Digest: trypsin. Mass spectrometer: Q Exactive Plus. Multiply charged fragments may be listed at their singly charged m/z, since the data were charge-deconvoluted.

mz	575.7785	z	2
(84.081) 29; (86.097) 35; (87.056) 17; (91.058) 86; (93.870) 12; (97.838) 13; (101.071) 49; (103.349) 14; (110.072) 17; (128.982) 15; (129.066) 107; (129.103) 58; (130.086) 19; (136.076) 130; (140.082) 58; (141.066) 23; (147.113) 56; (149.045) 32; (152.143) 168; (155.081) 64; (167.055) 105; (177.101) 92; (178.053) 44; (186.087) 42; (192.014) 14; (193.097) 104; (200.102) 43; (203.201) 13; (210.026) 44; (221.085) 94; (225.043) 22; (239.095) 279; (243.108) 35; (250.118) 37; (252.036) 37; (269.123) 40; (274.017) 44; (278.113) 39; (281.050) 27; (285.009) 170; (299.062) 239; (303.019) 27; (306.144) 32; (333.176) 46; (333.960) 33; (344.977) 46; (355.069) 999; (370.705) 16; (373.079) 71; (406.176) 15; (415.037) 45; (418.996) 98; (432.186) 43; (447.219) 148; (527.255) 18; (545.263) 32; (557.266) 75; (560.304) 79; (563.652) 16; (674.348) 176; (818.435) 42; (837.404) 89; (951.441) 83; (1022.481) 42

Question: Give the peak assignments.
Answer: 147.11 y1 +K | 333.18 y2 +E(cam) | 447.22 y3 +N | 560.30 y4 +I | 674.35 y5 +N | 837.40 y6 +Y | 951.44 y7 +N | 1022.48 y8 +A | 129.07 b2 +AG | 200.10 b3 +A | 129.10 y1-H2O | 130.09 y1-NH3 | 101.07 a2 | 243.11 internal GAN | 84.08 imm(K-NH3) | 86.10 imm(L/I) | 87.06 imm(N) | 136.08 imm(Y)

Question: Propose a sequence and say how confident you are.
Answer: AGANYNINE(cam)K (0.90)

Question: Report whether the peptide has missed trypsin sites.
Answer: It has none.

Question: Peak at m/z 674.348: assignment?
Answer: What appears at m/z 674.348 is y5, namely the last 5 residues (NINEK), charge 1+.

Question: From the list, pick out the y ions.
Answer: y1, y2, y3, y4, y5, y6, y7 and y8.

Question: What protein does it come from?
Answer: TonB-dependent Receptor Plug Domain (SAMN05444388_10978, A0A1M5S0F2), residues 634 to 643.